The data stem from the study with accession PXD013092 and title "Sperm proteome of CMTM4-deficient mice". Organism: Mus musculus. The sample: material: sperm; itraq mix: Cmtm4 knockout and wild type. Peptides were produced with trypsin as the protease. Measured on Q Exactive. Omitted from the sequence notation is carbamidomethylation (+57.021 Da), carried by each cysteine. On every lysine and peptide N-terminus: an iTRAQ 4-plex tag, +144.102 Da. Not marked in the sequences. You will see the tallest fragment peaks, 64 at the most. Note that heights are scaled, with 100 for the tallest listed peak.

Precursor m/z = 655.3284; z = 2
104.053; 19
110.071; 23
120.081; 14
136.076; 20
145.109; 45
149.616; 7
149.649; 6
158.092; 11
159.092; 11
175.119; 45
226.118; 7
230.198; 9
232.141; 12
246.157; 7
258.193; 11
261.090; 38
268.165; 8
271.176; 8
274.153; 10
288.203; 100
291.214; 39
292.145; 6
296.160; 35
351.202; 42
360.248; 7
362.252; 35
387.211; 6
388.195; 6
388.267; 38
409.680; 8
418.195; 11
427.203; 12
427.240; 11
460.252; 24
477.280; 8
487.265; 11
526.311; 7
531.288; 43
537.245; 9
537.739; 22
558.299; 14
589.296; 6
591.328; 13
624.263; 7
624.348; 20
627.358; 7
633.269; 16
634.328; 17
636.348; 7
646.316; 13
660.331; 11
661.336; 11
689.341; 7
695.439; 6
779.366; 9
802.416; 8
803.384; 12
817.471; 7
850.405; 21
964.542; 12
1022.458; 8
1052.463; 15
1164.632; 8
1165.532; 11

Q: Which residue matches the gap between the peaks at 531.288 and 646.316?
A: The spacing comes out at 115.028. That corresponds to asparagine (N) with deamidation, residue mass 115.027.

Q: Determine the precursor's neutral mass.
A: Result 1308.642 Da; calc: (m/z − 1.00728) × 2.

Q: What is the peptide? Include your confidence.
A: LSDGFN[+0.9840]GADLR (0.99)

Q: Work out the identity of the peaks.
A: 175.119 y1, 288.203 y2, 531.288 y5, 646.316 y6, 850.405 y8, 1052.463 y10, 258.193 b1, 460.252 b3, 779.366 b6, 1022.458 b9, 158.092 y1-NH3, 271.176 y2-NH3, 230.198 a1, 120.081 imm(F), 145.109 whole tag

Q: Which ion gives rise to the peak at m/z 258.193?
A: What appears at m/z 258.193 is b1, namely the first residue (L), charge 1+.

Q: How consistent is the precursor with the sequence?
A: The theoretical value, m/z 655.3289, yields a relative error of -0.7 ppm.